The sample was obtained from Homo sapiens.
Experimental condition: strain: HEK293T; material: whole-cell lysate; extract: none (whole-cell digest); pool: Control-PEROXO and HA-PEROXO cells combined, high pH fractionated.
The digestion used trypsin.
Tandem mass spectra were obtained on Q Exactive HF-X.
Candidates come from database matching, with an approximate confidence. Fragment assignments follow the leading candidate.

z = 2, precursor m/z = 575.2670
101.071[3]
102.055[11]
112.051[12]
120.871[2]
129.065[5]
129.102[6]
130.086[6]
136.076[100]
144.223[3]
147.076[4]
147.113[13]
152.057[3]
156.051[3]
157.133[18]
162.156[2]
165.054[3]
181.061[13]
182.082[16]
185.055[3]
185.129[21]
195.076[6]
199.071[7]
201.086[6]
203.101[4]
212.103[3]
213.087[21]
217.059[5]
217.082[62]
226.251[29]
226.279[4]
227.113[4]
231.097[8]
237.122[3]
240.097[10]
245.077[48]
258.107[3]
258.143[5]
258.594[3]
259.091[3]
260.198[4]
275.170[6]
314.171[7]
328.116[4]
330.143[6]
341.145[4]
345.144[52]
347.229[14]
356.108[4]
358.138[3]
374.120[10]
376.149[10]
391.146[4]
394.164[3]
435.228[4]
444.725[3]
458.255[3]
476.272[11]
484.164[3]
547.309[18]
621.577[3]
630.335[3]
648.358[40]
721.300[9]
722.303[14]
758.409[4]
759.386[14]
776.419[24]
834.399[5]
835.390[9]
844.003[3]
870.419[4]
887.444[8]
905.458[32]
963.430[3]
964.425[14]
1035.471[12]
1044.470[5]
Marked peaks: 147.113 y1, 260.198 y2, 347.229 y3, 476.272 y4, 547.309 y5, 648.358 y6, 776.419 y7, 905.458 y8, 245.077 b2, 374.120 b3, 129.102 y1-H2O, 130.086 y1-NH3, 758.409 y7-H2O, 759.386 y7-NH3, 887.444 y8-H2O, 356.108 b3-H2O, 484.164 b4-H2O, 217.082 a2, 101.071 Imm-Q, 102.055 Imm-E
First choice: DEEQTAESIK 99%
Modified residues: none
Chemical formula: C46H76N12O22
Calculated mass: 1148.5197 Da
Protein's organism: Homo sapiens
Measured neutral mass: 1148.519 Da